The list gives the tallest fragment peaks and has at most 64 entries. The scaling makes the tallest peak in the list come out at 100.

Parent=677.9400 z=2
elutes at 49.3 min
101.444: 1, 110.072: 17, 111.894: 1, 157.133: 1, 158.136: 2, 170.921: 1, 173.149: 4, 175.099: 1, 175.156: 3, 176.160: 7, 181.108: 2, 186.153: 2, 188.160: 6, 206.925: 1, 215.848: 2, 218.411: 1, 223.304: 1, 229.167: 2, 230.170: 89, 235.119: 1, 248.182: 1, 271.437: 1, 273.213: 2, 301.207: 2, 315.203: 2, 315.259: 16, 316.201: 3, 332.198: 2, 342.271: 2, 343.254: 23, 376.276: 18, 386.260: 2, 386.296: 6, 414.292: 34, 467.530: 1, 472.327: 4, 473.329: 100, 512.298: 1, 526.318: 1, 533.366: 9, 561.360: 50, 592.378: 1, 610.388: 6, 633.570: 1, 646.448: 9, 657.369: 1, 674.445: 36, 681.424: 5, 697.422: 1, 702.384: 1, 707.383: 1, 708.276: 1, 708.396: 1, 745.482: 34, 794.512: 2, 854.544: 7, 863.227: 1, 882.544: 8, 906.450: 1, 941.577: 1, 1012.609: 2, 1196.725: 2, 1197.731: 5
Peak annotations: 473.33 (y2), 230.17 (intact tag), 561.36 (b3), 674.45 (b4), 745.48 (b5), 414.29 (b2), 343.25 (b1), 376.28 (y1), 110.07 (H immonium), 315.26 (a1), 533.37 (a3), 646.45 (a4), 882.54 (b6), 854.54 (a6), 386.30 (a2), 610.39 (y3), 681.42 (y4), 332.20 (int. AFI), 794.51 (y5), 1012.61 (y7), 592.38 (y3-18), 235.12 (int. HP), 941.58 (y6)
ID: (tmt)-LAFIAHPK(tmt)
Match probability: 99%
Mods: a TMT 6/10/11-plex tag on the N-terminus and a TMT 6/10/11-plex tag on K8
Chemical formula: C60[13C]8H109N13[15N]2O13
Theoretical neutral mass: 1353.8538 Da
Matched intensity: 86%
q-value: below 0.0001
Observed mass: 1353.865 Da

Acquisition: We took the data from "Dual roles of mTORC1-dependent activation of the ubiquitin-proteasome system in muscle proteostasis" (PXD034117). The specimen is from Mus musculus. Sample details: material: skeletal muscle. The protease here was trypsin. Instrument of acquisition: Q Exactive HF.